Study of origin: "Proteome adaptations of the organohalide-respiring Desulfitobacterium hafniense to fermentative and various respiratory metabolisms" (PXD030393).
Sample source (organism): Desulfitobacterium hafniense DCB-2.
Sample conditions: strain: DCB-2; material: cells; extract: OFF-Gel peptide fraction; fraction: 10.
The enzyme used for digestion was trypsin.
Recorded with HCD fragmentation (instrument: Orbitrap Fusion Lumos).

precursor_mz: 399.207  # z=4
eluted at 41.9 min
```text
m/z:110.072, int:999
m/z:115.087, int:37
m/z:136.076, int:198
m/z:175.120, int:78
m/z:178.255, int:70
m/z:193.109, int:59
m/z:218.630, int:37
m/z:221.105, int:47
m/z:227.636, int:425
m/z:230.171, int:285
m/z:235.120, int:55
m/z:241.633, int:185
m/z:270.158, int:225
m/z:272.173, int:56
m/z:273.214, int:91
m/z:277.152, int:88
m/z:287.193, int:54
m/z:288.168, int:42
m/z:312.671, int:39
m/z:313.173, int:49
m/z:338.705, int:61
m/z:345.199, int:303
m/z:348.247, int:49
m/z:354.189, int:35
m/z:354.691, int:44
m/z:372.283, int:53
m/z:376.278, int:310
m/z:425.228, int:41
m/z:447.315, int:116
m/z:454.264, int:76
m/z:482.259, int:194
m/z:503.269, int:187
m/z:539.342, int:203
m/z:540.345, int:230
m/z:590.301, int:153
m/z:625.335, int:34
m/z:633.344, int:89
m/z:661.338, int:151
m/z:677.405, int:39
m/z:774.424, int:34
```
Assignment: (tmt)-DHAAM(ox)M(ox)HYK(tmt)
ID confidence: 0.99
Formula: C63[13C]8H110N16[15N]2O19S2 | Matched intensity: 53% | Cleavages seen: 7 of 8 | Organism: Desulfitobacterium hafniense | Residues the ladder does not order: none
Annotation:
ion	m/z
imm(H)	110.07
y1	376.28
b1	345.20
whole tag	230.17
y2	539.34
imm(Y)	136.08
b2	482.26
b2^2	241.63
b3^2	277.15
a2	454.26
y3^2	338.71
b4^2	312.67